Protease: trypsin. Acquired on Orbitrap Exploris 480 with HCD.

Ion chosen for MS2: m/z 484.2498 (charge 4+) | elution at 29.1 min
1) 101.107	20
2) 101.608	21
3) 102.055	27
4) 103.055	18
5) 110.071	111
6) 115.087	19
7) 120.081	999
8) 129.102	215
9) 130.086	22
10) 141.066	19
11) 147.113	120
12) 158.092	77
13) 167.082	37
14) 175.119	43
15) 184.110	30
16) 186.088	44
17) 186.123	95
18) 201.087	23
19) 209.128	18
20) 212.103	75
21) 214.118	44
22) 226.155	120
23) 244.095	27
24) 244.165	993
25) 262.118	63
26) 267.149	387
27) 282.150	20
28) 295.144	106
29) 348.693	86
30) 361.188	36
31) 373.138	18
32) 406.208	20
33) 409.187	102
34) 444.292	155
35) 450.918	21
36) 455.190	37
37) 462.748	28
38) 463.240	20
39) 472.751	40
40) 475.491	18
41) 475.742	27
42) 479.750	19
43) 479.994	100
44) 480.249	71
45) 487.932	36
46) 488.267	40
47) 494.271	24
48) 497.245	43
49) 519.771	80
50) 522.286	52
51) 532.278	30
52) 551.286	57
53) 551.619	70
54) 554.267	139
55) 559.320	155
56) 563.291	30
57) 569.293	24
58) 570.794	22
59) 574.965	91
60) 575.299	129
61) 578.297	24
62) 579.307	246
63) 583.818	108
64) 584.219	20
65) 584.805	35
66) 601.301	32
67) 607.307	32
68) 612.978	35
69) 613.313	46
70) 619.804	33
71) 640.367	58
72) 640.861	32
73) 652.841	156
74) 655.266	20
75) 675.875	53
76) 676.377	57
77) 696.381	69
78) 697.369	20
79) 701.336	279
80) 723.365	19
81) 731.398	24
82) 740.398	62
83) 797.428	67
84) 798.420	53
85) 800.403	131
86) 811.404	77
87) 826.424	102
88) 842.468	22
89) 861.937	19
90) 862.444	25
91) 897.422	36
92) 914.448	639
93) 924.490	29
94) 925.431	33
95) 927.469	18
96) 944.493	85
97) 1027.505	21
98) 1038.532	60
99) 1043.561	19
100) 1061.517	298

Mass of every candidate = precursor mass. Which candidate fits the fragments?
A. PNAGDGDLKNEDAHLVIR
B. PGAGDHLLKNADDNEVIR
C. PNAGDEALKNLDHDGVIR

Choice C (PNAGDEALKNLDHDGVIR).

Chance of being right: 99%
Ions assigned: 101.107 immonium K | 102.055 immonium E | 110.071 immonium H | 158.092 y1-NH3+ | 175.119 y1+ | 184.110 a2+ | 212.103 b2+ | 348.693 y6++ | 373.138 AGDE internal | 406.208 y7++ | 444.292 y4+ | 450.918 y12+++ | 455.190 b5+ | 462.748 y8++ | 479.750 precursor-H2O++++ | 479.994 precursor-NH3++++ | 480.249 precursor-NH3++++ isotope | 519.771 y9++ | 532.278 y14+++ | 551.286 y15+++ | 551.619 y15+++ isotope | 559.320 y5+ | 574.965 y16+++ | 575.299 y10-NH3++ | 583.818 y10++ | 612.978 y17+++ | 613.313 y17+++ isotope | 619.804 b12++ | 655.266 b7+ | 675.875 y12++ | 676.377 y12++ isotope | 696.381 y6+ | 731.398 y13-H2O++ | 740.398 y13++ | 811.404 y7+ | 826.424 y15++ | 861.937 y16++ | 862.444 y16++ isotope | 924.490 y8+ | 1038.532 y9+